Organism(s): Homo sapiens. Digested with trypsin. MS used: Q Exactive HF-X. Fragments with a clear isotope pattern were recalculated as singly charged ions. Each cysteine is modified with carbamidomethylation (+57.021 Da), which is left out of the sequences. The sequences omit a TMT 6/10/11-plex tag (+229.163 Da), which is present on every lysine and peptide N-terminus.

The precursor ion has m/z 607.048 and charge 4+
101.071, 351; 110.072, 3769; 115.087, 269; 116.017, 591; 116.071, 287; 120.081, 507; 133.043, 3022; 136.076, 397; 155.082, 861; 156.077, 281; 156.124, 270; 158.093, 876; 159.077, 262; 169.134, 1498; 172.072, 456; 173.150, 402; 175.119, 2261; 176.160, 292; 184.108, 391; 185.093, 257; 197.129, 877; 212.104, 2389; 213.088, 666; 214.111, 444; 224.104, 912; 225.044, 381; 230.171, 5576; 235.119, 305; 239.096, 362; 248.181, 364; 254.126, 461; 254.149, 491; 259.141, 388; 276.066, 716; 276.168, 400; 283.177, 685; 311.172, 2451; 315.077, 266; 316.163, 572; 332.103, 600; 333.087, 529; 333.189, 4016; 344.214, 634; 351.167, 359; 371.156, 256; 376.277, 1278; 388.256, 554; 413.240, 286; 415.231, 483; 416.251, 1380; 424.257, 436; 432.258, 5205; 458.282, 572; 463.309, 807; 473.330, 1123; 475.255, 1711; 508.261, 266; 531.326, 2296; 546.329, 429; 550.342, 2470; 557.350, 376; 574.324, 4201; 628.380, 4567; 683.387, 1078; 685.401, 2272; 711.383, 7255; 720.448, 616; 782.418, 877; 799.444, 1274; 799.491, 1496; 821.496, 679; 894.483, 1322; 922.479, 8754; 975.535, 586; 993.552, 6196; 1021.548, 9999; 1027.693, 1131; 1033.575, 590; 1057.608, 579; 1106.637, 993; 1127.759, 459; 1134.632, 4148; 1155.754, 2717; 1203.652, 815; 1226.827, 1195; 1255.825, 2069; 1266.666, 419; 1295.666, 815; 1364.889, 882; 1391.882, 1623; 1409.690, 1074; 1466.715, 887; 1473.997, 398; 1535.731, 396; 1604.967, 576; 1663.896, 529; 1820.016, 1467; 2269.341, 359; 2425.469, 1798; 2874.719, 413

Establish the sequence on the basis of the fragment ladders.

The precursor ion at m/z 607.048 carries charge 4+, so its neutral mass is 2424.163 Da.

Here is the y series, read from the C-terminus and starting from water plus a proton (19.018):
y1 175.119: +156.101 = R
y2 276.168: +101.049 = T
y3 333.189: +57.021 = G
y4 432.258: +99.069 = V
y5 531.326: +99.068 = V
y6 628.380: +97.054 = P
y7 685.401: +57.021 = G
y8 799.444: +114.043 = N
How far from the last y ion to MH+? 1625.73 = a stretch that the mass alone does not identify

For the b series, read from the N-terminus and start from a proton (1.007):
b1 344.214: +343.207 = N with the terminal +229.16
b2 475.255: +131.041 = M
b3 574.324: +99.069 = V
b4 711.383: +137.059 = H
b6 922.479: +211.096 = tentatively N + P, order unknown
b7 1021.548: +99.069 = V
b8 1134.632: +113.084 = L/I
b10 1409.690: +275.058 = tentatively C(+57.02) + D, order unknown
b11 1466.715: +57.025 = G

Across the two ladders, b 1466.715 to the complement of y 799.444: 160.02 = C(+57.02)

Result: NMVH[gap 211.096]VL[gap 275.058]GCNGPVVGTR, incomplete where a mass is shown. L = Leu or Ile.

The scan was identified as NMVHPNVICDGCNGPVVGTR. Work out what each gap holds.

The gap of 211.096 is PN, calculated 211.096.
The gap of 275.058 is C[+57.0215]D, calculated 275.058.
Total: 2424.166 Da calculated, 2424.163 Da from the precursor.

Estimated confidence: high
Interpreted peaks: 175.119 y1 | 276.168 y2 | 333.189 y3 | 432.258 y4 | 531.326 y5 | 628.380 y6 | 685.401 y7 | 799.444 y8 | 344.214 b1 | 475.255 b2 | 574.324 b3 | 711.383 b4 | 922.479 b6 | 1021.548 b7 | 1134.632 b8 | 1409.690 b10 | 1466.715 b11 | 158.093 y1-NH3 | 259.141 y2-NH3 | 316.163 y3-NH3 | 415.231 y4-NH3 | 782.418 y8-NH3 | 546.329 a3 | 683.387 a4 | 894.483 a6 | 993.552 a7 | 1106.637 a8 | 155.082 int GP | 159.077 int GT | 169.134 int PV-CO | 172.072 int NG | 184.108 int PN-CO | 197.129 int PV | 212.104 int PN | 235.119 int HP | 254.149 int GPV | 276.066 int CD | 311.172 int PNV | 332.103 int GCN | 333.087 int CDG | 424.257 int PNVI | 110.072 imm. H | 133.043 imm. C(cam) | 230.171 whole tag